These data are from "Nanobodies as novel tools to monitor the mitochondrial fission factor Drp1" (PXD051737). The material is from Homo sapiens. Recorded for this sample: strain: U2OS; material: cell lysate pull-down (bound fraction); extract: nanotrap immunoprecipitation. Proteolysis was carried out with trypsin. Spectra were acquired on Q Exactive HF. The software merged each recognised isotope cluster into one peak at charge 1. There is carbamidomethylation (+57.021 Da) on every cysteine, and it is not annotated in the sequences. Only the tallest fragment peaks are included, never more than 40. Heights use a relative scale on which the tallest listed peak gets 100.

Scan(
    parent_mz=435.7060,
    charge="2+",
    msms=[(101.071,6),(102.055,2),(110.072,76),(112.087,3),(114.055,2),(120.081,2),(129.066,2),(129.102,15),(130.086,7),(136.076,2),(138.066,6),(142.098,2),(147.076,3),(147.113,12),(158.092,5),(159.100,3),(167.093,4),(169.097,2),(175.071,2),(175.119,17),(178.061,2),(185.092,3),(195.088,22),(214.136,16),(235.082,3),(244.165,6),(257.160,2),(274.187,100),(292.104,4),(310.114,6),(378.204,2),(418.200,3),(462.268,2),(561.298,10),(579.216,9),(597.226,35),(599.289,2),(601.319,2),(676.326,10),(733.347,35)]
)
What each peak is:
110.072 imm. H
112.087 imm. R-17
158.092 y1-17
167.093 a2
175.119 y1
195.088 b2
257.160 y2-17
274.187 y2
292.104 b3-18
310.114 b3
561.298 y5
579.216 b6-18
597.226 b6
676.326 y6
733.347 y7
Peptide: HGDATDVR (confidence 99%)
PTMs: none
Theoretical neutral mass: 869.3991 Da
Backbone bonds with an ion: 5 of 7
Measured neutral mass: 869.397 Da